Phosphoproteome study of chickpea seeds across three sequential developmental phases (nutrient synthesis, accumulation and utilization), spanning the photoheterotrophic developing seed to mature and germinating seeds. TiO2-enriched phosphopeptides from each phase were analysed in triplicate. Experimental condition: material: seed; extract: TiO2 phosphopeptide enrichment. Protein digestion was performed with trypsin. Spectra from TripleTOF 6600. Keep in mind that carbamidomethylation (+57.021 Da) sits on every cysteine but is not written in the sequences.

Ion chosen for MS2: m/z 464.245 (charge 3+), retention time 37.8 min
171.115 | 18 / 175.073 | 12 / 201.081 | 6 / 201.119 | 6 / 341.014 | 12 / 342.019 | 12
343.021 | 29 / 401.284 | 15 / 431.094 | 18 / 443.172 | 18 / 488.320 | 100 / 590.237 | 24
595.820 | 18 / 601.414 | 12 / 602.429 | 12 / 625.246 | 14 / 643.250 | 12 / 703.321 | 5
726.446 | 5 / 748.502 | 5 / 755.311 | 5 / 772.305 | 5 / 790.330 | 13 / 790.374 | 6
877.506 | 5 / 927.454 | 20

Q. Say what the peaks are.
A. 401.284: y3, 488.320: y4, 601.414: y5, 877.506: y7, 595.820: y10^2, 643.250: b6, 790.330: b7, 625.246: b6-H2O, 772.305: b7-H2O, 443.172: EPTD internal, 590.237: PTDEF internal, 703.321: PTDEFL internal

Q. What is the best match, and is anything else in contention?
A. AEPTDEFLSLLR
ID confidence: 99%

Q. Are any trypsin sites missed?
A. It has none.

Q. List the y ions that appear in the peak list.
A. y3, y4, y5, y7 and y10.